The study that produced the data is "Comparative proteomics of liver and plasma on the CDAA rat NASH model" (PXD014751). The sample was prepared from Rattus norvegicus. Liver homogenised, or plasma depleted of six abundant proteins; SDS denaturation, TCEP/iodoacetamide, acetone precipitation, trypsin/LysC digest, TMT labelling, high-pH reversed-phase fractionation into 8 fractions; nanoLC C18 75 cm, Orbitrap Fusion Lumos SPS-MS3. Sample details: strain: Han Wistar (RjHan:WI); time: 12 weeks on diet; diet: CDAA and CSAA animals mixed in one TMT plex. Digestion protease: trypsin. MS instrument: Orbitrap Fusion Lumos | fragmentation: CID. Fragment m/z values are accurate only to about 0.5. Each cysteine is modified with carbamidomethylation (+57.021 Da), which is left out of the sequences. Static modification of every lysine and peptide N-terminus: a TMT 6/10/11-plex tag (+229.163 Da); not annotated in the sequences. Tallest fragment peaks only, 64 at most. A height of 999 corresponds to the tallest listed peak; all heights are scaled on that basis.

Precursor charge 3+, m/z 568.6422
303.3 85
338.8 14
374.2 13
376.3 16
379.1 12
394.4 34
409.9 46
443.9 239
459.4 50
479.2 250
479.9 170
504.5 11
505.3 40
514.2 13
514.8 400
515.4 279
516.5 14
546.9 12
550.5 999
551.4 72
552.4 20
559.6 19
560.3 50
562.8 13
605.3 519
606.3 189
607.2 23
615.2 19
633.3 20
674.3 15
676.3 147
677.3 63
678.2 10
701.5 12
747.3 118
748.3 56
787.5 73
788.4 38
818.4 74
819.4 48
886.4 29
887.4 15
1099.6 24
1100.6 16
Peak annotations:
* 605.3 = y_5
* 303.3 = y_5^2+
* 676.3 = y_6 +A
* 747.3 = y_7 +A
* 818.4 = y_8 +A
* 409.9 = y_8^2+
* 459.4 = y_9^2+ +V
* 787.5 = b_5
* 886.4 = b_6 +V
* 443.9 = b_6^2+
* 479.2 = b_7^2+ +A
* 514.8 = b_8^2+ +A
* 1099.6 = b_9 +A
* 550.5 = b_9^2+
* 606.3 = y_5 M+1
* 677.3 = y_6 M+1
* 748.3 = y_7 M+1
* 788.4 = b_5 M+1
* 819.4 = y_8 M+1
* 887.4 = b_6 M+1
* 1100.6 = b_9 M+1
Likeliest peptide: SLEDIVAAAPEGFR
Chance of being right: 0.99
Other possibilities: none close
Modifications: only the fixed ones | Calculated mass: 1702.9093 Da | Mass error: -2.6 ppm | Share of listed intensity explained: 79% | Backbone bonds with an ion: 5 of 13 | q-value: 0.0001 | Protein: 2-Hydroxyacid oxidase 2 (Hao2, Q07523) | Residues: 112-125 | Specificity: one end was not made by the enzyme